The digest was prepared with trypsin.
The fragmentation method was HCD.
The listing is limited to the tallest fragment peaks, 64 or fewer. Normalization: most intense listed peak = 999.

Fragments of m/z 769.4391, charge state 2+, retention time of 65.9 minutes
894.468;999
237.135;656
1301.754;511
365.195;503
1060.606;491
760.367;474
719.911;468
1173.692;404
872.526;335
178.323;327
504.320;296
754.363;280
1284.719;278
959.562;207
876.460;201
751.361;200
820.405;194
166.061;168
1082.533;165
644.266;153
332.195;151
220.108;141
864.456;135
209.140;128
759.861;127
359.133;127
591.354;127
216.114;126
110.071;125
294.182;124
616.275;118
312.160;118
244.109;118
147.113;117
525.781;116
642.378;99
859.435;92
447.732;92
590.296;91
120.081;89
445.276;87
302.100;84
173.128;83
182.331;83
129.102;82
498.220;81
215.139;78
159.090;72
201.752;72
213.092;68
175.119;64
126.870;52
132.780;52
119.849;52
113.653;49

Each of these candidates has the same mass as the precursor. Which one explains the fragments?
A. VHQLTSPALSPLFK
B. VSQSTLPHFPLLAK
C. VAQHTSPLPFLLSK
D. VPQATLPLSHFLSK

A = VHQLTSPALSPLFK. Matching b and y ions: 12 for A, 2 for B, 2 for C and 2 for D.

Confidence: 0.99
Ions assigned: H immonium = 110.071, F immonium = 120.081, y1-H2O = 129.102, y1 = 147.113, a2 = 209.140, LT internal = 215.139, b2 = 237.135, y2 = 294.182, b3 = 365.195, y4 = 504.320, y5 = 591.354, y12-H2O++ = 642.378, y13++ = 719.911, y8 = 872.526, y9 = 959.562, y10 = 1060.606, y11 = 1173.692, y12-NH3 = 1284.719, y12 = 1301.754